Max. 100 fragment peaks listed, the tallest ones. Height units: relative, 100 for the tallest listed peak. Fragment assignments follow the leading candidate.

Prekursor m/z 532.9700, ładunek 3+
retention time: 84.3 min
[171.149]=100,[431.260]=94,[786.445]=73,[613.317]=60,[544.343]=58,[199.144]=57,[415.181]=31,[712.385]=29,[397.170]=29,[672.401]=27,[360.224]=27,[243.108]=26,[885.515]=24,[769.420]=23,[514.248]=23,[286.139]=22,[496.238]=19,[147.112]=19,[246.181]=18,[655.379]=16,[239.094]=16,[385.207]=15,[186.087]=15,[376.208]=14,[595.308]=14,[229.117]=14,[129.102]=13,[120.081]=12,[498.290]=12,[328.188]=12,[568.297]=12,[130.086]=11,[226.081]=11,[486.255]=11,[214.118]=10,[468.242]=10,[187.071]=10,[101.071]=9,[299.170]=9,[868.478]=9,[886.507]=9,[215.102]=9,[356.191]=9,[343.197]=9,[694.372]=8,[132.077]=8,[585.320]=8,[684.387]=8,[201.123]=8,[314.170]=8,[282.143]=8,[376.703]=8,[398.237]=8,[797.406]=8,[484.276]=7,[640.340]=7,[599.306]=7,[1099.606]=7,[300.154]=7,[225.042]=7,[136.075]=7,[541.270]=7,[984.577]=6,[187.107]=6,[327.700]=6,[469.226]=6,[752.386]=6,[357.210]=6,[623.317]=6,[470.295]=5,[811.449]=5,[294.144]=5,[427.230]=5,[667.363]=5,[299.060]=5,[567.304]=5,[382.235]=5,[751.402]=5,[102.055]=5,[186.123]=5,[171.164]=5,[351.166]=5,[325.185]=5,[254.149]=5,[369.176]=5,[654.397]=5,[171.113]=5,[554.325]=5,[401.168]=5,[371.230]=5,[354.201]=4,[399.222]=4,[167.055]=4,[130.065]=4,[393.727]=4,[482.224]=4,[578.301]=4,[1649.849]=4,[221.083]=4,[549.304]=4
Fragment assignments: y1 = 147.112 | y2 = 246.181 | y3 = 360.224 | y4 = 431.260 | y5 = 544.343 | y6 = 672.401 | y7 = 786.445 | y7^2 = 393.727 | y8 = 885.515 | y9 = 984.577 | y10 = 1099.606 | b2 = 199.144 | b3 = 328.188 | b4 = 385.207 | b5 = 498.290 | b6 = 613.317 | b7 = 712.385 | b8 = 811.449 | y1-18 = 129.102 | y1-17 = 130.086 | y3-17 = 343.197 | y6-17 = 655.379 | y7-17 = 769.420 | y8-17 = 868.478 | y9-17^2 = 484.276 | b6-18 = 595.308 | b7-18 = 694.372 | a2 = 171.149 | a4 = 357.210 | a5 = 470.295 | a6 = 585.320 | a7 = 684.387 | GL internal = 171.113 | AN internal = 186.087 | VN-28 internal = 186.123 | EG internal = 187.071 | DV-28 internal = 187.107 | VE-28 internal = 201.123 | VN internal = 214.118 | DV internal = 215.102 | VE internal = 229.117 | NQ internal = 243.108 | EGL-18 internal = 282.143 | VEG internal = 286.139 | IAN internal = 299.170 | EGL internal = 300.154 | DVV internal = 314.170 | NQI internal = 356.191 | IANV internal = 398.237 | VEGL internal = 399.222 | EGLD internal = 415.181 | NQIA internal = 427.230 | imm(Q) = 101.071 | imm(E) = 102.055
Assignment: VVEGLDVVNQIANVK (0.99)
Mods: none
Cleavages seen: 13 of 14
From protein: PPIase cyclophilin-type domain-containing protein (Mp_6g17300, A0AAF6BSZ6)
Stretches of unproven order: none

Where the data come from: The analysed material came from Marchantia polymorpha. Sample conditions: run type: fraction series; material: thallus with rhizoids; pooled conditions: Tak-1, Tak-2, Mpfer-1, Mpmri-1; extract: strong cation exchange fractionation; fraction: SCX fraction 6. Digestion protease: trypsin. Precursors were fragmented using HCD; instrument: Q Exactive Plus.